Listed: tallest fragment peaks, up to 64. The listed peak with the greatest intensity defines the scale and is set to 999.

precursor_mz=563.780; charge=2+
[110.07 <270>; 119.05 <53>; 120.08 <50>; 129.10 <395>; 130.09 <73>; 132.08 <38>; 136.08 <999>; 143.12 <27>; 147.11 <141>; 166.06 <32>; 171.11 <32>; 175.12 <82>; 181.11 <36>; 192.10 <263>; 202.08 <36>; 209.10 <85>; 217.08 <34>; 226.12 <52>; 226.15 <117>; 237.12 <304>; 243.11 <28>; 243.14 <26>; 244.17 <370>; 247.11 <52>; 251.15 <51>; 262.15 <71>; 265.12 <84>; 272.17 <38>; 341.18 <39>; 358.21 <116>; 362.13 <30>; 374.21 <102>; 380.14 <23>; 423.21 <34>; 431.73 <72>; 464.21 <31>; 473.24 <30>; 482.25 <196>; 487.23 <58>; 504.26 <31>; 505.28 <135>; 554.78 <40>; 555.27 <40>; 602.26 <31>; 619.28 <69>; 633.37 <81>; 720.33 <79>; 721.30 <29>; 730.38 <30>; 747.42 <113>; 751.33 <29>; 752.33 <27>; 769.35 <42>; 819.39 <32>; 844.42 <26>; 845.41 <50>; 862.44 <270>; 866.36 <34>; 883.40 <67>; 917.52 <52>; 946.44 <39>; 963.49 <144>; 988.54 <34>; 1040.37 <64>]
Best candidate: YTDNKFNPK (prob. 99%)
Formula: C51H75N13O16; Calculated mass: 1125.5455 Da; Matched intensity: 72%; Cleavages seen: 8 of 8; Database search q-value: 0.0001; From protein: Ras-related protein Rab-27B (RAB27B, O00194); Location: 29-37; Protein's organism: Homo sapiens; Neutral mass: 1125.545 Da; Order taken from the database: none
Peak annotations: y1+ (147.11); y2+ (244.17); y3+ (358.21); y4+ (505.28); y5+ (633.37); y6+ (747.42); y6++ (374.21); y7+ (862.44); y7++ (431.73); y8+ (963.49); y8++ (482.25); b2+ (265.12); b3+ (380.14); b6+ (769.35); b7+ (883.40); y1-H2O+ (129.10); y1-NH3+ (130.09); y2-H2O+ (226.15); y3-NH3+ (341.18); y6-NH3+ (730.38); y7-NH3+ (845.41); y7-NH3++ (423.21); y8-H2O++ (473.24); b2-H2O+ (247.11); b3-H2O+ (362.13); b6-H2O+ (751.33); b6-NH3+ (752.33); b7-NH3+ (866.36); a2+ (237.12); prec-H2O++ (554.78); prec-NH3++ (555.27); int(TD) (217.08); int(NK) (243.14); int(NKFN) (504.26); immonium F (120.08); immonium Y (136.08)

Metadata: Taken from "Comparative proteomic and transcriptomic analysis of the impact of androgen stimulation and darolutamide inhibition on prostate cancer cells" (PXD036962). Species sampled: Homo sapiens. Sample conditions: strain: VCaP; material: prostate cancer cell line. The protease here was trypsin. Peptides were fragmented with HCD and the spectra were recorded on Q Exactive Plus.